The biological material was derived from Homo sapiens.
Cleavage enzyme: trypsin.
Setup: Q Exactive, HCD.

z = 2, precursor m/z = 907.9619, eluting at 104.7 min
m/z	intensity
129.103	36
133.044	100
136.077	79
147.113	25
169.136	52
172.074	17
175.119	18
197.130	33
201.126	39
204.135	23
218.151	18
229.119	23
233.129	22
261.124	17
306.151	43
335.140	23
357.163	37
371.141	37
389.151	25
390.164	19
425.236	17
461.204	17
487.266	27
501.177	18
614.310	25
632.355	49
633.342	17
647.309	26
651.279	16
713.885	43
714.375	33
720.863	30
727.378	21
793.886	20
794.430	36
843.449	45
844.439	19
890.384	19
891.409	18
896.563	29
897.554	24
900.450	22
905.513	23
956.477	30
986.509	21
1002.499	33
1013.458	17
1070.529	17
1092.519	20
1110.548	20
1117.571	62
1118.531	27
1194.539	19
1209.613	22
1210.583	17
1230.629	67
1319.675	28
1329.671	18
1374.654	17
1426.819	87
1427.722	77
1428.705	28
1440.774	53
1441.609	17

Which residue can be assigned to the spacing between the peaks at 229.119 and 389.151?
The separation is 160.032, consistent with cysteine (C) with carbamidomethylation at residue mass 160.031.

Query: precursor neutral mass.
The calculation (m/z − 1.00728) × 2 returns 1813.909 Da.

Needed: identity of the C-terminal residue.
That is lysine (K).

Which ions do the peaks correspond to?
y1 +K 147.113 | y2 +A 218.151 | y5 +C[Carbamidomethyl]HV 614.310 | y10 1230.629 | y12(2+) +PV 713.885 | y13(2+) +C[Carbamidomethyl] 793.886 | b2 +EV 229.119 | b3 +C[Carbamidomethyl] 389.151 | y1-H2O 129.103 | b3-H2O 371.141 | a2 201.126 | Imm-C(cam) 133.044

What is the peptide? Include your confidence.
EVC[Carbamidomethyl]PVLDQFLC[Carbamidomethyl]HVAK
Certainty: confident, 99%
Runners-up: none found

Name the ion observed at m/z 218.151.
mz=218.151; ion=y2; description=the last 2 residues (AK), charge 1+

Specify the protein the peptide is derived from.
Serine/threonine-protein phosphatase 4 regulatory subunit 2 (PPP4R2, Q9NY27), residues 20 to 34.

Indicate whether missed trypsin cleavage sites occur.
No, none.